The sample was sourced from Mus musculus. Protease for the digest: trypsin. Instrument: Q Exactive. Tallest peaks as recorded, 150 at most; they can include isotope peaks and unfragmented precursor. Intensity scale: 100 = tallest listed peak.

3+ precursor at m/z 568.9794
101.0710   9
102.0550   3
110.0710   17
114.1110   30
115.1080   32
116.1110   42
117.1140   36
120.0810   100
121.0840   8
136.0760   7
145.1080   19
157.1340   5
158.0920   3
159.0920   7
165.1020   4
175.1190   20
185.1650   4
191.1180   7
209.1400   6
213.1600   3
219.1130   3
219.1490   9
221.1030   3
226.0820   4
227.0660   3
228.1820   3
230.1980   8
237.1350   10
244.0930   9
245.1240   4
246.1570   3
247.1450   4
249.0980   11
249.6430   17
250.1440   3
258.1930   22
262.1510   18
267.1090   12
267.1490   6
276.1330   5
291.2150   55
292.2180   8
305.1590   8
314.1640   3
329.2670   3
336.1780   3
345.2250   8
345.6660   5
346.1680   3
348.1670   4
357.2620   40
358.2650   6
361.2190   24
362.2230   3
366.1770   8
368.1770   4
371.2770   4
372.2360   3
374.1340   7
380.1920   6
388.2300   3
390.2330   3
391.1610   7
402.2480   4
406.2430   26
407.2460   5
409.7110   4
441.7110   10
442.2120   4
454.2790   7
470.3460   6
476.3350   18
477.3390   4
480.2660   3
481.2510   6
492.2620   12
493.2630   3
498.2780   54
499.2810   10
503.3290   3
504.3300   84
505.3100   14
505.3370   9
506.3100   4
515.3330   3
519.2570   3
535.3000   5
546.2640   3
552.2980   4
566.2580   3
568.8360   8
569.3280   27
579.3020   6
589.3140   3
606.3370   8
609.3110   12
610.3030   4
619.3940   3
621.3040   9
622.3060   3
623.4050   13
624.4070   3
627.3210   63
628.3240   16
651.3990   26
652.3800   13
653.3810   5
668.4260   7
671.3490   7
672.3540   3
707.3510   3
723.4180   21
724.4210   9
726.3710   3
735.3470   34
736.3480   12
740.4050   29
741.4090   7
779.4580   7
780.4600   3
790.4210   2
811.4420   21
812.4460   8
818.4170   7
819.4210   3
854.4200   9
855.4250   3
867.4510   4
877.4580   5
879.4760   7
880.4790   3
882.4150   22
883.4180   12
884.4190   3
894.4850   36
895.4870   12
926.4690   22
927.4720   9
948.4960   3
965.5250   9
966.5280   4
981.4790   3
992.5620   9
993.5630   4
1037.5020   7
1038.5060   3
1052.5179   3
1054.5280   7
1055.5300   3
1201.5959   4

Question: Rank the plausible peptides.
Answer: (+144.10)-LVFFQDAIEHVSR (0.99)

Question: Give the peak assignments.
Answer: 101.07 -> Imm-Q | 102.06 -> Imm-E | 110.07 -> Imm-H | 114.11 -> tag reporter | 115.11 -> tag reporter | 116.11 -> tag reporter | 117.11 -> tag reporter | 120.08 -> Imm-F | 121.08 -> Imm-F M+1 | 145.11 -> cleaved tag | 158.09 -> y1-NH3 | 175.12 -> y1 | 209.14 -> internal-HV-CO | 219.15 -> internal-VF-CO | 230.20 -> a1 | 237.14 -> internal-HV | 244.09 -> internal-QD | 245.12 -> y2-NH3 | 247.15 -> internal-VF | 249.10 -> internal-EH-H2O | 249.64 -> y4^2 | 250.14 -> y4^2 M+1 | 258.19 -> b1 | 262.15 -> y2 | 267.11 -> internal-EH | 276.13 -> internal-FQ | 305.16 -> y5-H2O^2 | 314.16 -> y5^2 | 329.27 -> a2 | 348.17 -> internal-EHV-H2O | 357.26 -> b2 | 358.27 -> b2 M+1 | 361.22 -> y3 | 362.22 -> y3 M+1 | 366.18 -> internal-EHV | 380.19 -> internal-IEH | 391.16 -> internal-FQD | 476.34 -> a3 | 477.34 -> a3 M+1 | 480.27 -> y4-H2O | 481.25 -> y4-NH3 | 498.28 -> y4 | 499.28 -> y4 M+1 | 504.33 -> b3 | 505.34 -> b3 M+1 | 519.26 -> y9-NH3^2 | 609.31 -> y5-H2O | 623.41 -> a4 | 624.41 -> a4 M+1 | 627.32 -> y5 | 628.32 -> y5 M+1 | 651.40 -> b4 | 740.41 -> y6 | 741.41 -> y6 M+1 | 779.46 -> b5 | 780.46 -> b5 M+1 | 811.44 -> y7 | 812.45 -> y7 M+1 | 877.46 -> b6-NH3 | 894.49 -> b6 | 895.49 -> b6 M+1 | 926.47 -> y8 | 927.47 -> y8 M+1 | 948.50 -> b7-NH3 | 965.53 -> b7 | 966.53 -> b7 M+1 | 1037.50 -> y9-NH3 | 1038.51 -> y9-NH3 M+1 | 1054.53 -> y9 | 1055.53 -> y9 M+1 | 1201.60 -> y10

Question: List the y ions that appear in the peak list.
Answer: y1, y2, y3, y4, y5, y6, y7, y8, y9 and y10.

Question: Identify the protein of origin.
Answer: Dynein, axonemal, heavy chain 6 (Dnah6, E9Q0B6), residues 2414 to 2426.

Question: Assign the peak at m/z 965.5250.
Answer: m/z 965.5250 is identified as b7, representing the first 7 residues (LVFFQDA), charge 1+.

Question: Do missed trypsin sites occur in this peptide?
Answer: None were missed.